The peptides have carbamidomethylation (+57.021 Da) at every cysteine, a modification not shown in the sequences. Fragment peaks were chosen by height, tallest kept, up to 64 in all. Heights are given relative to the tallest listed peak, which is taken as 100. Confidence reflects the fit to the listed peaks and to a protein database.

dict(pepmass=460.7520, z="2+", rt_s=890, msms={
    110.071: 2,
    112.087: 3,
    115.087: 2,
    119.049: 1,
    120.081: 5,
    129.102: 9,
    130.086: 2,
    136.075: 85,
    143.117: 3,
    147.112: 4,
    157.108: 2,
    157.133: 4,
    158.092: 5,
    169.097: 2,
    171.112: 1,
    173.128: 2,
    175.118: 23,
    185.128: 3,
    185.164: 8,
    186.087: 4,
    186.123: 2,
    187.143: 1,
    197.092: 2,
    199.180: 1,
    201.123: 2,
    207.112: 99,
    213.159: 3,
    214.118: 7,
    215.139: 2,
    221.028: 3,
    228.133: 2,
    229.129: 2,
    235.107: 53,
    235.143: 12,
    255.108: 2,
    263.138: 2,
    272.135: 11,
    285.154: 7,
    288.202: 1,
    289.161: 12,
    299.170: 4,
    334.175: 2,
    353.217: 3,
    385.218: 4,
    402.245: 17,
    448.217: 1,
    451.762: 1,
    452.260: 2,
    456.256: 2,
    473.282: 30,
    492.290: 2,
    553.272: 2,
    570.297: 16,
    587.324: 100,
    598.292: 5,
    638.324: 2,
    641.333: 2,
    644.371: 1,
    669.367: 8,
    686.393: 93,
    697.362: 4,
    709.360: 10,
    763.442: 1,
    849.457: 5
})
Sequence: AYVNAINR (about even); or AYVNALNR (about even)
Mass alone cannot separate the I and L versions.
Measured neutral mass: 919.489 Da
Peaks accounted for for the leading candidate:
ion	m/z
Imm-R-NH3	112.087
Imm-Y	136.075
y1-H2O+	157.108
internal AI-CO	157.133
y1-NH3+	158.092
y1+	175.118
internal AI	185.128
internal NA	186.087
internal VN-CO	186.123
a2+	207.112
internal VN	214.118
internal IN	228.133
b2+	235.107
internal YV-CO	235.143
internal YV	263.138
y2-NH3+	272.135
internal VNA	285.154
y2+	289.161
internal NAI	299.170
b3+	334.175
y3-NH3+	385.218
y3+	402.245
b4+	448.217
y4-NH3+	456.256
y4+	473.282
y5-NH3+	570.297
y5+	587.324
y6-NH3+	669.367
y6+	686.393
y7+	849.457

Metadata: Sample conditions: organism: Homo sapiens; material: ancient dental calculus; protein fraction: insoluble (GuHCl). Protease used: trypsin.